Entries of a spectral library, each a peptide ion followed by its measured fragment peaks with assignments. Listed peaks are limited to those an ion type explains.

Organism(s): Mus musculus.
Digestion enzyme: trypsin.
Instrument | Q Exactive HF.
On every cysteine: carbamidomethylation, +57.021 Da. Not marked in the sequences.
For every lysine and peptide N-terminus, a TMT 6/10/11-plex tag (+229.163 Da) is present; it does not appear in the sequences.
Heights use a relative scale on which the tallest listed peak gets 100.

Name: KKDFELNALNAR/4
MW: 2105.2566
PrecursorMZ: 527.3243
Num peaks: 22
112.088 18 Imm-R-NH3
158.093 42 y(1)-NH3
175.119 67 y(1)
186.088 19 int NA
229.129 15 y(2)-NH3
230.171 75 whole tag
246.156 13 y(2)
299.172 21 int LNA
343.173 23 y(3)-NH3
353.910 100 b(3)³⁺
360.200 38 y(3)
445.947 55 b(5)³⁺
473.284 32 y(4)
483.640 18 b(6)³⁺
521.657 42 b(7)³⁺
530.361 42 b(3)²⁺
544.322 35 y(5)
658.365 41 y(6)
668.416 27 b(5)²⁺
771.447 22 y(7)
781.981 30 b(7)²⁺
1047.562 25 y(9)
Conf.: 99%